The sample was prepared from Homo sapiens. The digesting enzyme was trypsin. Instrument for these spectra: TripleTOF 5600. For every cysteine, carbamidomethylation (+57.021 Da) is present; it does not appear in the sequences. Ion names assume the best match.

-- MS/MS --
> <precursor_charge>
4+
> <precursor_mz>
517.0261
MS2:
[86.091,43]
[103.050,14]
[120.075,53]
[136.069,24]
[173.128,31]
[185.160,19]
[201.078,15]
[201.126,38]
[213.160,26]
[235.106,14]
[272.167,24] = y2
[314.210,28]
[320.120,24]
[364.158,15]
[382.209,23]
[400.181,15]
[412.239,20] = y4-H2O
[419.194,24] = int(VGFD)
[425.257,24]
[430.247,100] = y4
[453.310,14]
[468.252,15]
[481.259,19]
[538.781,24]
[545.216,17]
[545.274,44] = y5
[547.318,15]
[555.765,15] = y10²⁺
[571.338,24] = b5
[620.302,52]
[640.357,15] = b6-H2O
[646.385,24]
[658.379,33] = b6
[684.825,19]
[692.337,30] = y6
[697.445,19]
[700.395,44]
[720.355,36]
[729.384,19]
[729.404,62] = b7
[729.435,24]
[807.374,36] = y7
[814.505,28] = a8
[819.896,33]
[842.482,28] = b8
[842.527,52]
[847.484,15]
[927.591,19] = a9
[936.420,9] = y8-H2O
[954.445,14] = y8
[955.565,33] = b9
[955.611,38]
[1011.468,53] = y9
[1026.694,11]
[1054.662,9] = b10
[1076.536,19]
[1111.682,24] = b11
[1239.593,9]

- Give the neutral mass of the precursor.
  2064.075 Da, i.e. (m/z − 1.00728) × 4.

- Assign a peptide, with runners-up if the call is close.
  RPFGISALIVGFDFDGTPR
Estimated probability: 0.90
Competing matches: none found

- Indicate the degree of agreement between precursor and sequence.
  m/z (calc) = 517.0271; error = -1.9 ppm.

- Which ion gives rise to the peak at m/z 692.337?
  At m/z 692.337 the ion is y6, which denotes the last 6 residues (FDGTPR), charge 1+.

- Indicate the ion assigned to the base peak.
  Identity of m/z 430.247: y4 - the last 4 residues (GTPR), charge 1+.